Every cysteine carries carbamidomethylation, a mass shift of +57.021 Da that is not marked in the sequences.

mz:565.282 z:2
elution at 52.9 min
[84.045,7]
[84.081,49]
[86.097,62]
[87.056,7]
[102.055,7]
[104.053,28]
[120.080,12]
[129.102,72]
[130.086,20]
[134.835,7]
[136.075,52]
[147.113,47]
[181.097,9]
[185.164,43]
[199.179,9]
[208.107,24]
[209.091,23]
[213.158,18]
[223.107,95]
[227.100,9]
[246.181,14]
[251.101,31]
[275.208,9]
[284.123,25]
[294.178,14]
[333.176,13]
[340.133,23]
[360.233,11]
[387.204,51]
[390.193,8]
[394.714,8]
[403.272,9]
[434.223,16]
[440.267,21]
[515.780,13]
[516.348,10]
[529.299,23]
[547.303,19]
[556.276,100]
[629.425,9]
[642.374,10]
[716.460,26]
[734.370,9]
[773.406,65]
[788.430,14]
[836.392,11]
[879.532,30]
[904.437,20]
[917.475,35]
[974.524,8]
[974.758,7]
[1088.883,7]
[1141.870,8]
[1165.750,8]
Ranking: {"QPMPELTGEK": "99%"}
Calculated mass: 1128.5485 Da | Explained intensity: 54% | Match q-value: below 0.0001 | From protein: Thiol-disulfide isomerase (BATR1942_04880, A0ABN3Z8N4) | Organism: Bacillus atrophaeus | Residues the ladder does not order: Q1-P2, P4-E5, G8-E9
Peaks accounted for:
y(1): 147.113
y(3): 333.176
y(4): 434.223
y(5): 547.303
y(7): 773.406
y(7)²⁺: 387.204
y(8): 904.437
y(1)-H2O: 129.102
y(1)-NH3: 130.086
y(5)-H2O: 529.299
b(2)-H2O: 208.107
b(2)-NH3: 209.091
b(3)-NH3: 340.133
b(8)-H2O: 836.392
precursor-H2O²⁺: 556.276
int PE: 227.100
E-H2O immonium: 84.045
K-NH3 immonium: 84.081
L/I immonium: 86.097
E immonium: 102.055
M immonium: 104.053

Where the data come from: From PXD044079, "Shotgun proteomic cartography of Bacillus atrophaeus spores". Source species: Bacillus atrophaeus ATCC 9372. Experimental condition: strain: ATCC 9372; material: spores; extract: SDS-PAGE single band, trypsin digest. The proteins were cleaved with trypsin. Analysis was carried out on Q Exactive HF.